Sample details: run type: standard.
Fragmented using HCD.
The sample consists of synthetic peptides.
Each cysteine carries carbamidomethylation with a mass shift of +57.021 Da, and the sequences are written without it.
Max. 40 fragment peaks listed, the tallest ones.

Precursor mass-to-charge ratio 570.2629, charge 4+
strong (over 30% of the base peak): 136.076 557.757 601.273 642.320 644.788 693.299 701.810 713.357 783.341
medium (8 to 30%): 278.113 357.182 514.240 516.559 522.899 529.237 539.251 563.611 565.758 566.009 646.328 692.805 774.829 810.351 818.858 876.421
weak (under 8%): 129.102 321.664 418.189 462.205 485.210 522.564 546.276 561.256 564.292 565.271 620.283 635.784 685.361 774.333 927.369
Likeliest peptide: RAGDELAYNSSSACASSRGYR
Estimated probability: 90%
Other candidates: none close
Formula: C91H144N32O35S; Precursor error: +1.4 ppm; Share of listed intensity explained: 89%; Cleavages seen: 8 of 20; Neutral mass: 2277.022 Da
Ion assignments: 514.240 y9²⁺; 557.757 y10²⁺; 601.273 y11²⁺; 644.788 y12²⁺; 701.810 y13²⁺; 783.341 y14²⁺; 522.564 y14³⁺; 818.858 y15²⁺; 529.237 b5; 642.320 b6; 321.664 b6²⁺; 713.357 b7; 357.182 b7²⁺; 876.421 b8; 539.251 b10²⁺; 635.784 y12-H2O²⁺; 692.805 y13-H2O²⁺; 693.299 y13-NH3²⁺; 774.333 y14-H2O²⁺; 774.829 y14-NH3²⁺; 810.351 y15-NH3²⁺; 685.361 a7; 565.758 p-H2O⁴⁺; 566.009 p-NH3⁴⁺; 278.113 YN internal; 136.076 immonium Y; 522.899 y14³⁺ isotope